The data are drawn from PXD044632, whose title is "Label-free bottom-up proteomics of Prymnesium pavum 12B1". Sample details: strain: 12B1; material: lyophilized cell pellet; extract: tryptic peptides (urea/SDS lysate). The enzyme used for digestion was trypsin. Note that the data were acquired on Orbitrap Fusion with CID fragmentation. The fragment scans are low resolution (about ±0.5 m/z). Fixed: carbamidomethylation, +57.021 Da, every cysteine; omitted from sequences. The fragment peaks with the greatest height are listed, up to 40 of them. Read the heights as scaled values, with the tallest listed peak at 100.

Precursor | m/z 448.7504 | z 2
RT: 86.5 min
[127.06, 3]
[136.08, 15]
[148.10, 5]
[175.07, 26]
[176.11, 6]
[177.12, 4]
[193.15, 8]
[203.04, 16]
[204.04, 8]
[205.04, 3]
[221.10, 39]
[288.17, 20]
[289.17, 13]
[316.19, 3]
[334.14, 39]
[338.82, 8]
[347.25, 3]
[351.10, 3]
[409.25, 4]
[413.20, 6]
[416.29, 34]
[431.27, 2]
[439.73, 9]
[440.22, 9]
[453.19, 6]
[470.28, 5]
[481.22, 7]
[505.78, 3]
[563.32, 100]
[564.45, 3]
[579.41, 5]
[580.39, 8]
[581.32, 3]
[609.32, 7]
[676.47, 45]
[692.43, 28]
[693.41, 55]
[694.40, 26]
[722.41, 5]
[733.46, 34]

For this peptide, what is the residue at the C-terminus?
Arginine, i.e. R.

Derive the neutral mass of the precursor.
Result 895.486 Da; calc: (m/z − 1.00728) × 2.

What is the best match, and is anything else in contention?
YGLFQLR (0.99)

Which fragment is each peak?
{"y1 +R": 175.07, "y2 +L": 288.17, "y3 +Q": 416.29, "y4 +F": 563.32, "y5 +L": 676.47, "y5++": 338.82, "y6 +G": 733.46, "b2 +YG": 221.10, "b3 +L": 334.14, "b4 +F": 481.22, "b5 +Q": 609.32, "b6 +L": 722.41, "b2-H2O": 203.04, "b3-H2O": 316.19, "a2": 193.15, "p-H2O++": 439.73, "y4 iso1": 564.45}

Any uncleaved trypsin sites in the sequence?
No missed cleavages.

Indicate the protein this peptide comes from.
Probable acetate kinase (AB1Y20_007935, A0AB34IU47), residues 61 to 67.

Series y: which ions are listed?
y1, y2, y3, y4, y5 and y6.